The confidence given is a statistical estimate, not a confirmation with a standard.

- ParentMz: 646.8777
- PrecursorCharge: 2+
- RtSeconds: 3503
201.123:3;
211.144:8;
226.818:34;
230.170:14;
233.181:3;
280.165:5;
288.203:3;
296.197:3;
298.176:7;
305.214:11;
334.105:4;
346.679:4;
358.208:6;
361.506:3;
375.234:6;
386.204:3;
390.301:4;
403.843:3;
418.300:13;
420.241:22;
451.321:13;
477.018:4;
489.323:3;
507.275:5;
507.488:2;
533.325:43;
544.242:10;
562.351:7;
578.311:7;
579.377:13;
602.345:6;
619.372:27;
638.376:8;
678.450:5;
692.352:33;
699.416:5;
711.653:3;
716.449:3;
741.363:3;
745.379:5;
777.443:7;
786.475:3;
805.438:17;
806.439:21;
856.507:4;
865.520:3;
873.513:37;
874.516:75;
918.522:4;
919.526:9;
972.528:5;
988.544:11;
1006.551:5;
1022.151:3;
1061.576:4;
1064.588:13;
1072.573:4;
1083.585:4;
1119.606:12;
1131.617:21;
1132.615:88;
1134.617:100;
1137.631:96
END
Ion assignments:
y2+ +IR 288.203
y3+ +S 375.234
y7+ 786.475
y8+ +S 873.513
b1+ +(tmtpro)-D 420.241
b2+ +S 507.275
b3+ +A 578.311
b4+ +N 692.352
b5+ +I 805.438
b6+ +I 918.522
y3-NH3+ 358.208
a5+ 777.443
whole tag 305.214
Sequence: (tmtpro)-DSANIISIR
Match confidence: 99%
Not ruled out: none found
Modified residues: a TMTpro tag on the N-terminus | Precursor error: -0.9 ppm | Share of listed intensity explained: 18% | Bond coverage: 7 of 8 | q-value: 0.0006 | Protein: UTP--glucose-1-phosphate uridylyltransferase (galF, Q6MGZ2) | Protein positions: 95-103 | Protein's organism: Bdellovibrio bacteriovorus | Neutral mass: 1291.741 Da

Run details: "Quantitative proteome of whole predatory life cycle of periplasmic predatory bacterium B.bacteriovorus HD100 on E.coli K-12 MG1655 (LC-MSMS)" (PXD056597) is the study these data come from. Biological source: Bdellovibrio bacteriovorus HD100. Experimental condition: strain: HD100 and K-12 MG1655; material: cell pellet; genotype: wild type; medium: Ca/HEPES buffer. Enzyme used for proteolysis: trypsin. Run on Orbitrap Fusion Lumos.